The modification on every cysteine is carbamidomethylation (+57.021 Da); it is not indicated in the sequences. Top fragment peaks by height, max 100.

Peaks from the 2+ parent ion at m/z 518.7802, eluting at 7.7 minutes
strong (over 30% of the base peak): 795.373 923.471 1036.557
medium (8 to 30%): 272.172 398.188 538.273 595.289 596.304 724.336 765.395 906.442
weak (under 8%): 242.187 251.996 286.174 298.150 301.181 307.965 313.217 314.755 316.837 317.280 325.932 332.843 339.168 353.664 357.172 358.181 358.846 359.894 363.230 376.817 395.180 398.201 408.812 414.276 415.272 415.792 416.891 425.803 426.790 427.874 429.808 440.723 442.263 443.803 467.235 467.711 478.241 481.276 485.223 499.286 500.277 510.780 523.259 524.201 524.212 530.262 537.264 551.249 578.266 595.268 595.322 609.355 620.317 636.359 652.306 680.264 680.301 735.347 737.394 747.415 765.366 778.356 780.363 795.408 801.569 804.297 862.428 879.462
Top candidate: LKAEGHEPR [0.99]
Formula: C44H73N15O14
Calculated mass: 1035.5461 Da
Error: -0.3 ppm
Share of listed intensity explained: 70%
Cleavages seen: 8 of 8
Taxon: Caulobacter vibrioides
Annotation: 242.187 b2, 272.172 y2, 298.150 y5(2+), 353.664 y6-18(2+), 398.188 y7(2+), 442.263 b4, 481.276 b5-18, 499.286 b5, 538.273 y4, 578.266 y5-17, 595.289 y5, 636.359 b6, 724.336 y6, 737.394 a7, 765.395 b7, 778.356 y7-17, 795.373 y7, 862.428 b8, 906.442 y8-17, 923.471 y8, 1036.557 p

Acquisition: Source species: Caulobacter vibrioides NA1000. The sample: strain: NA1000; medium: PYE. Peptides were produced with trypsin as the protease. Source instrument: timsTOF Pro.